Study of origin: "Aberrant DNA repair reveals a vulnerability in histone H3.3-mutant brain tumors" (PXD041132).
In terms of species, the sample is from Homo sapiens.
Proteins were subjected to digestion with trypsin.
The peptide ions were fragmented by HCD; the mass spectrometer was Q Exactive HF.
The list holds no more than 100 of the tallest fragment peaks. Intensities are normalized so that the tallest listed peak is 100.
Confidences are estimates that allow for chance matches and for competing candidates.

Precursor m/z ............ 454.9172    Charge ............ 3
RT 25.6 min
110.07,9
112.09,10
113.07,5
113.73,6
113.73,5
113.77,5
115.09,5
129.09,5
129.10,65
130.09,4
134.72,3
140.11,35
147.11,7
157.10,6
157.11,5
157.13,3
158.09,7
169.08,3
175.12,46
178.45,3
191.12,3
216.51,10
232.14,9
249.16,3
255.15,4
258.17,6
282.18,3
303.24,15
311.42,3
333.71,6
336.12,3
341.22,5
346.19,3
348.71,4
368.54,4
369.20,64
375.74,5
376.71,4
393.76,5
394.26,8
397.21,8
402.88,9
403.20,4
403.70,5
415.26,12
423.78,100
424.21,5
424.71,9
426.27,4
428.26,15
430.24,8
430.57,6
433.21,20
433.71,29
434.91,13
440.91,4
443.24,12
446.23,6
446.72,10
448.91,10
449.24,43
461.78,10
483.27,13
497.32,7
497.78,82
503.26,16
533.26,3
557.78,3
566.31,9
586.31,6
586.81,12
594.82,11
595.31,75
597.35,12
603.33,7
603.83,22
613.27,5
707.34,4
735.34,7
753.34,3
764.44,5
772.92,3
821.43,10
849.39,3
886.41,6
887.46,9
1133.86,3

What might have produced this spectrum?
GVK(+56.03)RPREDHGR, probability 0.90

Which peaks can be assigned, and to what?
175.12 y1; 232.14 y2; 369.20 y3; 613.27 y5; 433.71 y7^2; 603.83 y9^2; 402.88 y9^3; 157.10 b2; 341.22 b3; 497.32 b4; 249.16 b4^2; 375.74 b6^2; 497.78 b8^2; 566.31 b9^2; 594.82 b10^2; 157.11 y1-H2O; 158.09 y1-NH3; 849.39 y7-NH3; 424.71 y7-H2O^2; 503.26 y8-NH3^2; 595.31 y9-NH3^2; 557.78 b9-NH3^2; 586.31 b10-NH3^2; 129.10 a2; 448.91 precursor-H2O^3; 449.24 precursor-NH3^3; 110.07 Imm-H; 112.09 Imm-R-NH3